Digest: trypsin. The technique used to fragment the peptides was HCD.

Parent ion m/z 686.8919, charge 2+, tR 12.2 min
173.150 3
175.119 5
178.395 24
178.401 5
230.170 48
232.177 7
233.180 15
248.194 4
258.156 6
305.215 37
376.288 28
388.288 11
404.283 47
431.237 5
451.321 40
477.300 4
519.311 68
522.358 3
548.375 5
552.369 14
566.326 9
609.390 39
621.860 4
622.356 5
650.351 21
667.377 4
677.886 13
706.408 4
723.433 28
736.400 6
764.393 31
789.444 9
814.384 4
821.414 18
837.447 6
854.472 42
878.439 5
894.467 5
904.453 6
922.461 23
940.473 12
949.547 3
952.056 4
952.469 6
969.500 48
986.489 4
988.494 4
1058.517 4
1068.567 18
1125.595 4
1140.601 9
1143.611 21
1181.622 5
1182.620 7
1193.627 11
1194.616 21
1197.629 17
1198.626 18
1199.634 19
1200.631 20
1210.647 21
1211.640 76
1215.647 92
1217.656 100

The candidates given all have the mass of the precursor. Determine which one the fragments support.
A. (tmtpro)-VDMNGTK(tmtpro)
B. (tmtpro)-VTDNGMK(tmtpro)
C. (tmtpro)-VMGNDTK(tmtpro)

Answer: A

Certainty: high, 99%
Fragment ions: 451.321 y1; 552.369 y2; 609.390 y3; 723.433 y4; 854.472 y5; 969.500 y6; 404.283 b1; 519.311 b2; 650.351 b3; 764.393 b4; 821.414 b5; 922.461 b6; 706.408 y4-NH3; 837.447 y5-NH3; 952.469 y6-NH3; 904.453 b6-H2O; 376.288 a1; 622.356 a3; 736.400 a4; 894.467 a6; 677.886 prec-H2O++; 305.215 tag ion